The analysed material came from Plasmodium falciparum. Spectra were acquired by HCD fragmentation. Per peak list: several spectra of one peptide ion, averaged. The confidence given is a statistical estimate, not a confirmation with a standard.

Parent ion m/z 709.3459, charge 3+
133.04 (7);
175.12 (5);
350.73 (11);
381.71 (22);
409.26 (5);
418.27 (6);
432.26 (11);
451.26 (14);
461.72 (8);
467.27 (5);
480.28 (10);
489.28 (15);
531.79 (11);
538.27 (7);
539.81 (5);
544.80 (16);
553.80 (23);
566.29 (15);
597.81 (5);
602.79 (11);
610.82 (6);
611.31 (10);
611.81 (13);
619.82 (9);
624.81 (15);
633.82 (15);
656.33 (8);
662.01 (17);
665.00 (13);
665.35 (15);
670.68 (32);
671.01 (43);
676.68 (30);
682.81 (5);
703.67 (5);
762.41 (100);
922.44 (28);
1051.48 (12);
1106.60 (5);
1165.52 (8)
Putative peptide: (+144.10)-K(+144.10)LTS(+79.97)YNEC(+57.02)PVDLYR (70%) / (+144.10)-K(+144.10)LT(+79.97)SYNEC(+57.02)PVDLYR (30%)
Too few site-determining ions to place the modification firmly.
Peaks accounted for (first sequence): 133.04: C(cam) immonium | 175.12: y1 | 350.73: b4-H3PO4²⁺ | 381.71: y6²⁺ | 432.26: b5-H3PO4²⁺ | 451.26: y3 | 461.72: y7²⁺ | 489.28: b6-H3PO4²⁺ | 538.27: b6²⁺ | 553.80: b7-H3PO4²⁺ | 566.29: y4 | 602.79: b7²⁺ | 633.82: b8-H3PO4²⁺ | 676.68: precursor-H3PO4³⁺ | 682.81: b8²⁺ | 703.67: precursor-NH3³⁺ | 762.41: y6 | 922.44: y7 | 1051.48: y8 | 1106.60: b7-H3PO4 | 1165.52: y9